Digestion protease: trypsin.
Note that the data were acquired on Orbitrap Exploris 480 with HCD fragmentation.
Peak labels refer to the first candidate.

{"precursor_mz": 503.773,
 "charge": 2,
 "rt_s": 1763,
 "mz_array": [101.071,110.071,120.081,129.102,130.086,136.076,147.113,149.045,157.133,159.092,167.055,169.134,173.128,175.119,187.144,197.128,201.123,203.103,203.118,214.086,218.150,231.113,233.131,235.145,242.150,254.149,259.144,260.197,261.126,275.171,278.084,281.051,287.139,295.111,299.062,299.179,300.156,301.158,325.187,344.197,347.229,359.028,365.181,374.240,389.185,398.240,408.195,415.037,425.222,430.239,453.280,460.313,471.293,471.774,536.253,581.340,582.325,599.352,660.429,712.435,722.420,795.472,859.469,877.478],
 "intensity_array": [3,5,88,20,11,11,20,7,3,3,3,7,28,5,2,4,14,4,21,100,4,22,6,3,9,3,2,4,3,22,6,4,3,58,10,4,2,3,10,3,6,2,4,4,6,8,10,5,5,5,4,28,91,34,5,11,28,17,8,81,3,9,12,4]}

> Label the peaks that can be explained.
147.113 -> y(1)+ +K | 218.150 -> y(2)+ +A | 275.171 -> y(3)+ +G | 374.240 -> y(4)+ +V | 471.293 -> y(5)+ +P | 599.352 -> y(6)+ +Q | 712.435 -> y(7)+ +I | 859.469 -> y(8)+ +M[+15.9949] | 430.239 -> y(8)++ | 295.111 -> b(2)+ +FM[+15.9949] | 408.195 -> b(3)+ +I | 536.253 -> b(4)+ +Q | 129.102 -> y(1)-H2O+ | 130.086 -> y(1)-NH3+ | 201.123 -> y(2)-NH3+ | 582.325 -> y(6)-NH3+ | 795.472 -> y(8)-CH4SO+ | 398.240 -> y(8)-CH4SO++ | 231.113 -> b(2)-CH4SO+ | 344.197 -> b(3)-CH4SO+ | 471.774 -> precursor-CH4SO++ | 169.134 -> int(PV-CO) | 197.128 -> int(PV) | 233.131 -> int(M[+15.9949]I-CO) | 242.150 -> int(IQ) | 254.149 -> int(PVG) | 261.126 -> int(M[+15.9949]I) | 325.187 -> int(QPV) | 389.185 -> int(M[+15.9949]IQ) | 101.071 -> Imm-Q | 120.081 -> Imm-F

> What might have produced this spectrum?
1) FM[+15.9949]IQPVGAK, probability 0.99

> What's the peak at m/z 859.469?
The peak at m/z 859.469 is the ion y(8)+, which here means the last 8 residues (MIQPVGAK), charge 1+.

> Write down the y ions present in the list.
y1, y2, y3, y4, y5, y6, y7 and y8.

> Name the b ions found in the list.
b2, b3 and b4.

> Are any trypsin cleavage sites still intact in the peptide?
No.